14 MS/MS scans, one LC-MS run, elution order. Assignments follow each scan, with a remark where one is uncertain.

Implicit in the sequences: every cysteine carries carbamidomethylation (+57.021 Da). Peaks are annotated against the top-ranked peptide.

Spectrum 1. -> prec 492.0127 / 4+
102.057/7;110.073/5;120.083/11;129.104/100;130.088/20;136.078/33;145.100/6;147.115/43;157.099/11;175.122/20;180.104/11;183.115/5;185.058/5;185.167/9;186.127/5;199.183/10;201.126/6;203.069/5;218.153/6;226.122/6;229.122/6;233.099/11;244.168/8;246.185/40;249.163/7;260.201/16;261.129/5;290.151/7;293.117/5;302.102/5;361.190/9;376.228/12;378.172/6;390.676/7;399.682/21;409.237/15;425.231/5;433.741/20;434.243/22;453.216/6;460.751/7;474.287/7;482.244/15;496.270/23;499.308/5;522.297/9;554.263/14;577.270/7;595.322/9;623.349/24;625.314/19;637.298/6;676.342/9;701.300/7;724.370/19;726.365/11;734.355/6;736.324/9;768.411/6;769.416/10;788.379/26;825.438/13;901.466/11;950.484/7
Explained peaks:
ion	m/z
y1	175.122
y3	409.237
y4	496.270
y5	625.314
y6	788.379
y7	901.466
b8	950.484
b12-NH3++	726.365
E immonium	102.057
H immonium	110.073
Y immonium	136.078
Proposed sequence: LNQHQETVILYESPHR as its M+1 isotope
Estimated confidence: strong
Elemental formula: C86H134N26O27
Explained intensity: 21%
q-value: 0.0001

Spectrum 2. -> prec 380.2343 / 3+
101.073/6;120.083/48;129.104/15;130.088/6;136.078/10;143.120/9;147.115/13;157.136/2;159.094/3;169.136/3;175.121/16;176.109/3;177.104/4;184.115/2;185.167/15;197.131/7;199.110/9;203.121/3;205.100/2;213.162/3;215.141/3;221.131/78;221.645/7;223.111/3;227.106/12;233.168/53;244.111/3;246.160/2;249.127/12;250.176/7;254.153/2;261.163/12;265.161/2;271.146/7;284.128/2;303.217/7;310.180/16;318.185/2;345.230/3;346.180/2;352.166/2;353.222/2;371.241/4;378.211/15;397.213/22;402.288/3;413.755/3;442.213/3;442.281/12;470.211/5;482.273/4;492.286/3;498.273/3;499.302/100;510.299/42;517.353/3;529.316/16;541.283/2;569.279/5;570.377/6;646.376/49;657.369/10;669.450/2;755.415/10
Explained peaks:
ion	m/z
y1	175.121
y2	303.217
y4	529.316
y4++	265.161
y6	755.415
y6++	378.211
b2	213.162
a2	185.167
Proposed sequence: LVGLPEPEKR as its M+1 isotope
Estimated confidence: weak

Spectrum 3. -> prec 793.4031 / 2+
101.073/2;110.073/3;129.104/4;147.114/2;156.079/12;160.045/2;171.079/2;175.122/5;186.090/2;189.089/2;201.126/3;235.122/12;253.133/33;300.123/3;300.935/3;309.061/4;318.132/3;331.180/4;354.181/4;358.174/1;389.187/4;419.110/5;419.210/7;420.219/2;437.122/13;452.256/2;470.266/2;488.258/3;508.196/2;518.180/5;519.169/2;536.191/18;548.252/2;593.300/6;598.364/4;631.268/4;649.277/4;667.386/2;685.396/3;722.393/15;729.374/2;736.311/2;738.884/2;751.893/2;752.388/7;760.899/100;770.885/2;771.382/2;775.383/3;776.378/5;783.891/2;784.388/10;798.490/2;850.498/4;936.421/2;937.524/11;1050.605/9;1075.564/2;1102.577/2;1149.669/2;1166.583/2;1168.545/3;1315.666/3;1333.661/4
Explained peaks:
ion	m/z
y1	175.122
y10	1166.583
b3	419.210
b4	548.252
b8	936.421
prec-CH4SO++	760.899
prec-H2O++	783.891
prec-NH3++	784.388
Proposed sequence: RFDETTGETILM[Oxidation]R as its M+1 isotope
Estimated confidence: very weak

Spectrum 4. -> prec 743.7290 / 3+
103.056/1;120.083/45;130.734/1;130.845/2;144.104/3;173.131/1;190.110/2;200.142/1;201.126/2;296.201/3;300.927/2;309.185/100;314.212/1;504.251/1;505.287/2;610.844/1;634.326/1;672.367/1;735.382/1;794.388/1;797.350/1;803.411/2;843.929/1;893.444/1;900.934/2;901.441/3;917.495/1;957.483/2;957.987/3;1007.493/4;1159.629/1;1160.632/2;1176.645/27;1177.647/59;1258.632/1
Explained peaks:
ion	m/z
y6	797.350
y8	1007.493
y8++	504.251
y15++	900.934
y16++	957.483
b2	201.126
b3	314.212
b11++	610.844
b3-H2O	296.201
a2	173.131
y15++ isotope	901.441
y16++ isotope	957.987
Proposed sequence: LSIIDVEKGHQPLSYENER as its M+2 isotope
Estimated confidence: strong
Elemental formula: C97H155N27O33
Explained intensity: 9%
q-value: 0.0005

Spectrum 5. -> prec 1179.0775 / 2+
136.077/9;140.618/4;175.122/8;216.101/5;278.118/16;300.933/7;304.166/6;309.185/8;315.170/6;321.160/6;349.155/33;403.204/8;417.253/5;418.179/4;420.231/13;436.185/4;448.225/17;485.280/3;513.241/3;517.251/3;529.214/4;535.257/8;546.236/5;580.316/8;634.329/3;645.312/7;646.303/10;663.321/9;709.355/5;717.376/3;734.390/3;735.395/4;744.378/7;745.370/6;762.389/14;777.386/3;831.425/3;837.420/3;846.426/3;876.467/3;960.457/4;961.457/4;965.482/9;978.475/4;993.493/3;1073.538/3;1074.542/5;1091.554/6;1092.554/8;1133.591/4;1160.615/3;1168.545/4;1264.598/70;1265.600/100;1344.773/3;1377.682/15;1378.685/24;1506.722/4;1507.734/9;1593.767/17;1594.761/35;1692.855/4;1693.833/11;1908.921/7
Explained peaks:
ion	m/z
y1	175.122
y2	304.166
y3	417.253
y4	580.316
y5	709.355
y6	837.420
y7	965.482
y10	1264.598
y11	1377.682
y12	1506.722
y13	1593.767
b3	278.118
b4	349.155
b5	448.225
b6	535.257
b7	663.321
b8	762.389
b10	978.475
b11	1091.554
b6-H2O	517.251
b7-H2O	645.312
b8-H2O	744.378
b10-H2O	960.457
b11-H2O	1073.538
a4	321.160
a5	420.231
a8	734.390
int(SQ)	216.101
int(VSQ)	315.170
Y immonium	136.077
a8 isotope	735.395
b10-H2O isotope	961.457
b11-H2O isotope	1074.542
b11 isotope	1092.554
y10 isotope	1265.600
y11 isotope	1378.685
y12 isotope	1507.734
y13 isotope	1594.761
Proposed sequence: GGYAVSQVSELPSDQQEYLER as its M+2 isotope
Estimated confidence: very strong
Elemental formula: C101H155N27O38
Explained intensity: 80%
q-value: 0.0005

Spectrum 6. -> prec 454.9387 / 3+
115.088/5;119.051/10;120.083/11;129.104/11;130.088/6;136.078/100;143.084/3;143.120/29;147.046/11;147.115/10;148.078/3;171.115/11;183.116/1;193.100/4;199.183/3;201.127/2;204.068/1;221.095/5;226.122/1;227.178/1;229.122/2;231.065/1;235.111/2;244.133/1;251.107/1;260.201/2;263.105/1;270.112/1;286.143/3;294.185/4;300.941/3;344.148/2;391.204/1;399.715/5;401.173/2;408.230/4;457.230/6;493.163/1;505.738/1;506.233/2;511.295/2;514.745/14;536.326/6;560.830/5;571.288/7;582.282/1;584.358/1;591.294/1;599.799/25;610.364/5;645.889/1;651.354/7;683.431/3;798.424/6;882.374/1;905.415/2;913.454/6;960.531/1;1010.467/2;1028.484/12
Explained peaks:
ion	m/z
y1	147.115
y2	260.201
y8++	511.295
y9++	560.830
y10++	610.364
y11++	645.889
b2	143.084
y1-H2O	129.104
y1-NH3	130.088
a2	115.088
F immonium	120.083
Proposed sequence: AAVVERFDTILK as its M+1 isotope
Estimated confidence: strong
Elemental formula: C62H104N16O18
Explained intensity: 16%
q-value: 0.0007

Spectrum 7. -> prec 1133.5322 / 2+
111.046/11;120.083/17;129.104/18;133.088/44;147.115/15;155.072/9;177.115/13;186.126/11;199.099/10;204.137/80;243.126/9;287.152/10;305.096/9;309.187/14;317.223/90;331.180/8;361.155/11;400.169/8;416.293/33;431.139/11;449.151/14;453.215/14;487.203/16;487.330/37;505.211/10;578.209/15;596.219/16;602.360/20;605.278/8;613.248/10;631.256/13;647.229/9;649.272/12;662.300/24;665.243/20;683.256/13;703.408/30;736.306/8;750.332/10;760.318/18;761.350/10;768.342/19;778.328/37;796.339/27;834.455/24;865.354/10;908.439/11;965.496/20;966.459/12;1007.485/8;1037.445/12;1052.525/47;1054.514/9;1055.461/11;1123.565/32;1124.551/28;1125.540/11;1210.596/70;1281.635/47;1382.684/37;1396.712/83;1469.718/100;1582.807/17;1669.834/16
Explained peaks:
ion	m/z
y1	147.115
y2	204.137
y3	317.223
y4	416.293
y5	487.330
y6	602.360
y7	703.408
y8	834.455
y9	965.496
y10	1052.525
y11	1123.565
y12	1210.596
y13	1281.635
y14	1382.684
y15	1469.718
y16	1582.807
y17	1669.834
b6	596.219
b7	683.256
b8	796.339
b11	1055.461
y1-H2O	129.104
y2-H2O	186.126
b4-H2O	361.155
b6-H2O	578.209
b7-H2O	665.243
b8-H2O	778.328
b11-H2O	1037.445
a8	768.342
int(SGC)	305.096
F immonium	120.083
Proposed sequence: FSGSGCSISTASASMMTDAVIGK as its M+1 isotope
Estimated confidence: very strong
Elemental formula: C92H153N25O35S3
Explained intensity: 66%
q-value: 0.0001

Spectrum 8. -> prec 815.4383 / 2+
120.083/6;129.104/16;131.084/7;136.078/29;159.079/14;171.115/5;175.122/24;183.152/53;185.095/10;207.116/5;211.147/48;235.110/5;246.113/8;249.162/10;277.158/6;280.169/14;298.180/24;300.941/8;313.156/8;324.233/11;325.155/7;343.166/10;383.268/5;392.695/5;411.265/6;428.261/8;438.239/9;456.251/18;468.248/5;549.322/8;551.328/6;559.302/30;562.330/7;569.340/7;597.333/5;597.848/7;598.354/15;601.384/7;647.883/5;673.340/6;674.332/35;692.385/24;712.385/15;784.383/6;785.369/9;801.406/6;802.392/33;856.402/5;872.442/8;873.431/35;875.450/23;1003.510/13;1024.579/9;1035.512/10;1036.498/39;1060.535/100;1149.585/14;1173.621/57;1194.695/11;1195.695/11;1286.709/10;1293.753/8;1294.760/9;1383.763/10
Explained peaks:
ion	m/z
y1	175.122
y4	549.322
y5	712.385
y6	875.450
y7	1003.510
y8	1060.535
y9	1173.621
y10	1286.709
y11	1383.763
y11++	692.385
b2	159.079
b3	246.113
b4	343.166
b5	456.251
b6	569.340
b4-H2O	325.155
b5-H2O	438.239
b6-H2O	551.328
a2	131.084
int(IG)	171.115
int(PI-CO)	183.152
int(SP)	185.095
int(PI)	211.147
int(SPI-H2O)	280.169
int(SPI)	298.180
int(PII)	324.233
int(SPII)	411.265
F immonium	120.083
Y immonium	136.078
Proposed sequence: SASPIIGQYYNFLR as its M+1 isotope
Estimated confidence: very strong
Elemental formula: C76H113N19O21
Explained intensity: 58%
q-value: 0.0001

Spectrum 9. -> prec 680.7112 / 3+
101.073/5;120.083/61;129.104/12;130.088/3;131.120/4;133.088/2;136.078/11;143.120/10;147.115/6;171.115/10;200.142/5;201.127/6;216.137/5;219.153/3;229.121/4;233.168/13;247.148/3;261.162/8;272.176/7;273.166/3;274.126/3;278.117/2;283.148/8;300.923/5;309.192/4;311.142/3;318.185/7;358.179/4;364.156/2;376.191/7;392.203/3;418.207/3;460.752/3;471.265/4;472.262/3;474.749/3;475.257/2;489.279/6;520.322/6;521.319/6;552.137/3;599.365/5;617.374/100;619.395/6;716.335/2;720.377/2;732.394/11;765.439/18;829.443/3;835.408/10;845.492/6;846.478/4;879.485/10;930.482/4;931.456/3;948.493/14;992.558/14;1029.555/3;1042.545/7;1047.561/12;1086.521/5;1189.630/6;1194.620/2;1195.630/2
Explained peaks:
ion	m/z
y1	147.115
y4	520.322
y5	617.374
y5++	309.192
y7	845.492
y8	992.558
b2	216.137
b4	472.262
b6	720.377
b7	835.408
b7++	418.207
b8	948.493
b8++	474.749
b9	1047.561
b10	1194.620
y1-H2O	129.104
y1-NH3	130.088
b8-H2O	930.482
b8-NH3	931.456
b9-H2O	1029.555
int(DL-CO)	201.127
int(VF-CO)	219.153
int(DL)	229.121
int(FL-CO)	233.168
int(VF)	247.148
int(FL)	261.162
int(QQT)	358.179
int(TFD)	364.156
int(FDL)	376.191
int(PPYL)	471.265
Q immonium	101.073
F immonium	120.083
Y immonium	136.078
b10 isotope	1195.630
Proposed sequence: SKQQTFDLVFLDPPYLK as its M+1 isotope
Estimated confidence: very strong
Elemental formula: C97H147N21O27
Explained intensity: 67%
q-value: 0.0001

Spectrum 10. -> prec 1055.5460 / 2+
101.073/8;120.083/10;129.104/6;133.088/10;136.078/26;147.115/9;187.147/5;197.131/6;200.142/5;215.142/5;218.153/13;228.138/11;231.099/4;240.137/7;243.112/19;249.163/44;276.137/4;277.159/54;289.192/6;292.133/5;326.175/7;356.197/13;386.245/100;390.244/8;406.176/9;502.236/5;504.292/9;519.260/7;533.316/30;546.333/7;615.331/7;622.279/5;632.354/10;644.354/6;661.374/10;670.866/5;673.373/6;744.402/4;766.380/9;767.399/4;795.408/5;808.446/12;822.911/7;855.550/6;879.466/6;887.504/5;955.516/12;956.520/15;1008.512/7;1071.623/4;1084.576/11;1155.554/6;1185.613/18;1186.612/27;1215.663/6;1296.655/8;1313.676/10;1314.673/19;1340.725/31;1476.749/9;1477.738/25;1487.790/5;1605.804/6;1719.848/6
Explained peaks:
ion	m/z
y1	147.115
y2	218.153
y3	289.192
y4	386.245
y5	533.316
y6	661.374
y7	808.446
y8	955.516
y10	1185.613
y11	1313.676
y12	1476.749
b2	277.159
b3	390.244
b4	504.292
b5	632.354
b6	795.408
y1-H2O	129.104
y2-H2O	200.142
y6-NH3	644.354
y11-NH3	1296.655
a2	249.163
int(LN)	228.138
int(TE)	231.099
int(PAA)	240.137
int(NQ)	243.112
int(FQ)	276.137
int(QY)	292.133
int(LNQ)	356.197
int(NQY)	406.176
int(LNQY)	519.260
Q immonium	101.073
F immonium	120.083
Y immonium	136.078
y8 isotope	956.520
y10 isotope	1186.612
y11 isotope	1314.673
Proposed sequence: YLLNQYQTEFFQFPAAK as its M+2 isotope
Estimated confidence: strong
Elemental formula: C102H142N22O27
Explained intensity: 72%
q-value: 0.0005

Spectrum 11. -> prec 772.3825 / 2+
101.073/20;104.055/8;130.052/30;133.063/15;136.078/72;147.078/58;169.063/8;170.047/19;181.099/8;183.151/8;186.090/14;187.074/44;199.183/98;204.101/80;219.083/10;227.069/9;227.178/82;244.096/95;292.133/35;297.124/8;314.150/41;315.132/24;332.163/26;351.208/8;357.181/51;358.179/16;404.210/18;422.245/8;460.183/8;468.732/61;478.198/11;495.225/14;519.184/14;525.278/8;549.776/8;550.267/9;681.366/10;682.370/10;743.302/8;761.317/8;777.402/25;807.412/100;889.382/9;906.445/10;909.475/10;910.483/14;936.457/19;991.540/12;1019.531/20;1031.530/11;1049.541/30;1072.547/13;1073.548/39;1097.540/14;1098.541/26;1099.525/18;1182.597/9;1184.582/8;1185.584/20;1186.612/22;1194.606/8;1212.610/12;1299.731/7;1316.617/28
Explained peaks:
ion	m/z
y1	147.078
y2	204.101
y3	332.163
y4	495.225
y6	761.317
y7	889.382
y9	1099.525
b2	227.178
b8	936.457
b9	1049.541
b10	1212.610
y1-NH3	130.052
y2-H2O	186.090
y2-NH3	187.074
y3-H2O	314.150
y3-NH3	315.132
y4-NH3	478.198
y6-H2O	743.302
b9-H2O	1031.530
b10-H2O	1194.606
a2	199.183
int(MS)	219.083
int(YQ)	292.133
Q immonium	101.073
M immonium	104.055
Y immonium	136.078
Proposed sequence: IIMSPIQELYQGQ with an aluminium ion in place of three protons (+23.958 Da); the site is not settled
Estimated confidence: strong

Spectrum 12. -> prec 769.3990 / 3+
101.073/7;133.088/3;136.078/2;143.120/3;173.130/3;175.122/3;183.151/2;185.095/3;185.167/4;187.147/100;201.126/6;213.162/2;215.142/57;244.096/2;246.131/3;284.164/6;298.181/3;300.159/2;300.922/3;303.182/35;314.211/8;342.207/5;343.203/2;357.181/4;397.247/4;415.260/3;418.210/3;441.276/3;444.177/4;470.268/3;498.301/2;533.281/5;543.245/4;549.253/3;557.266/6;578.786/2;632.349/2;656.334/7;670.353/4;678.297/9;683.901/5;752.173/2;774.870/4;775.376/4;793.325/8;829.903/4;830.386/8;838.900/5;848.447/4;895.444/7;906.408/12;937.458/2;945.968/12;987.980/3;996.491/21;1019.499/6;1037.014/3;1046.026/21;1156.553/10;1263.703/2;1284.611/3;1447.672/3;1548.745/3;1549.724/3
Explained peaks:
ion	m/z
y1	175.122
y2	303.182
y3	418.210
y4	549.253
y5	678.297
y6	793.325
y7	906.408
y8	1019.499
y9	1156.553
y9++	578.786
y10	1284.611
y11	1447.672
y12	1548.745
y12++	774.870
y13++	838.900
y14++	895.444
y15++	945.968
y16++	996.491
y17++	1046.026
b2	215.142
b3	314.211
b4	415.260
y13-NH3++	830.386
y15-NH3++	937.458
y16-NH3++	987.980
y17-H2O++	1037.014
b4-H2O	397.247
b5-H2O	498.301
a2	187.147
int(VT-CO)	173.130
int(IV-CO)	185.167
int(VT)	201.126
int(IV)	213.162
int(DQ)	244.096
int(ILD)	342.207
int(TLQ)	343.203
Q immonium	101.073
Y immonium	136.078
y12++ isotope	775.376
Proposed sequence: TIVTTLQTYQHILDEMDQR as its M+1 isotope
Estimated confidence: very strong
Elemental formula: C99H161N27O34S
Explained intensity: 82%
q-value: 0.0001

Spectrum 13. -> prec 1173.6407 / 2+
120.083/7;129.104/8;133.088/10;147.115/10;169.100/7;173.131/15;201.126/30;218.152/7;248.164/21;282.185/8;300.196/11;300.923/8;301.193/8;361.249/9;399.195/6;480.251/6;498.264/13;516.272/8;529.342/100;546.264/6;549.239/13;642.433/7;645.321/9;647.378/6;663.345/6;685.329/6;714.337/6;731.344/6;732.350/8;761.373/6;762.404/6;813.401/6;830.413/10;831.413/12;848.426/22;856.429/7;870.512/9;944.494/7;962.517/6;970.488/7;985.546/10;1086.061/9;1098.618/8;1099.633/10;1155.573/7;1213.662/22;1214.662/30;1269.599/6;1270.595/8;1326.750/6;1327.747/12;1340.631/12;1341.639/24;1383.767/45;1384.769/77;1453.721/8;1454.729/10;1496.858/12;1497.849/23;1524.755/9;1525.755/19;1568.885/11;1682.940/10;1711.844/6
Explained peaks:
ion	m/z
y1	147.115
y2	248.164
y3	361.249
y5	529.342
y6	642.433
y8	870.512
y9	985.546
y11	1213.662
y12	1326.750
y13	1383.767
y14	1496.858
b2	201.126
b3	300.196
b5	516.272
b6	663.345
b8	848.426
y1-H2O	129.104
b3-H2O	282.185
b5-H2O	498.264
b8-H2O	830.413
b9-NH3	944.494
a2	173.131
int(PA)	169.100
F immonium	120.083
b8-H2O isotope	831.413
y11 isotope	1214.662
y12 isotope	1327.747
y13 isotope	1384.769
y14 isotope	1497.849
Proposed sequence: TVVSEFNAIGIDLDNNLPAITK as its M+2 isotope
Estimated confidence: very strong
Elemental formula: C104H170N26O35
Explained intensity: 65%
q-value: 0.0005

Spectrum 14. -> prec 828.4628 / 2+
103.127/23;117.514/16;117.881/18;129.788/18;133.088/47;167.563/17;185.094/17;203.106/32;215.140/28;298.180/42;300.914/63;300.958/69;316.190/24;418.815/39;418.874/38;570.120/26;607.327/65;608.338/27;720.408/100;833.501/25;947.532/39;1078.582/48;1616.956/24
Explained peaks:
ion	m/z
y6	607.327
y7	720.408
y8	833.501
b2	203.106
b2-H2O	185.094
b11-NH3++	608.338
Proposed sequence: TTYINLDILGKM[Oxidation]GAK as its M+2 isotope
Estimated confidence: moderate

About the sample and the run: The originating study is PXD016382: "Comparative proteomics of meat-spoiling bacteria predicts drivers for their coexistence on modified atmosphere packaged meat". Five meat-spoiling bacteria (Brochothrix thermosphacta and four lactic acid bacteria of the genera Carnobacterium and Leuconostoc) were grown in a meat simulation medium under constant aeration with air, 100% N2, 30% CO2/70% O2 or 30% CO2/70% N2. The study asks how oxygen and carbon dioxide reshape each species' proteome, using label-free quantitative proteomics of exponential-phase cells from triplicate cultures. Recorded for this sample: material: bacterial cells; medium: meat simulation medium; time: exponential growth phase. The sample was digested using trypsin. These are HCD spectra acquired on Q Exactive HF-X.